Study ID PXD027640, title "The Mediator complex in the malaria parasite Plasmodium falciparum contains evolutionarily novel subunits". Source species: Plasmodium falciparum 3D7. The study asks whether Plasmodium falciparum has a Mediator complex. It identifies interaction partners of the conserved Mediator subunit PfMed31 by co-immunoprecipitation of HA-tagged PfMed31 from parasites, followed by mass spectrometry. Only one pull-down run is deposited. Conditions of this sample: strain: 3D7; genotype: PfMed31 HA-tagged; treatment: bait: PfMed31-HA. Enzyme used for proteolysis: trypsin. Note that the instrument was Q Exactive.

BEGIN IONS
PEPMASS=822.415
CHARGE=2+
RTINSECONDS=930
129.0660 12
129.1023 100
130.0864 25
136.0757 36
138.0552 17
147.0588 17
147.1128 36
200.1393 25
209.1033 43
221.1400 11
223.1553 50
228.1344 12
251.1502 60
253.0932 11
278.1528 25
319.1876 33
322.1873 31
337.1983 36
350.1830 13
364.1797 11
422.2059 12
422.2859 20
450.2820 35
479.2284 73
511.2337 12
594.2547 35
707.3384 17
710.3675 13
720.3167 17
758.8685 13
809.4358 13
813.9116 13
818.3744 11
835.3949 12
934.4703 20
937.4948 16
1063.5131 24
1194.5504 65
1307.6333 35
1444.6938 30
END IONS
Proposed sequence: KAHIMEVQIN[Deamidated]GGSMK (prob. 99%)
Mods: deamidation on N10
Calculated monoisotopic mass: 1642.8171 Da
Share of listed intensity explained: 84%
Bond coverage: 12 of 14
Measured neutral mass: 1642.815 Da
Annotated peaks: y1 (147.11), y2 (278.15), y4 (422.21), y5 (479.23), y6 (594.25), y7 (707.34), y8 (835.39), y9 (934.47), y10 (1063.51), y11 (1194.55), y12 (1307.63), y13 (1444.69), b2 (200.14), b3 (337.20), b4 (450.28), b6 (710.37), b7 (809.44), b8 (937.49), y1-H2O (129.10), y1-NH3 (130.09), y8-NH3 (818.37), b3-H2O (319.19), a4 (422.29), internal AH (209.10), internal HI-CO (223.16), internal VQ (228.13), internal HI (251.15), internal AHI (322.19), internal HIME (511.23)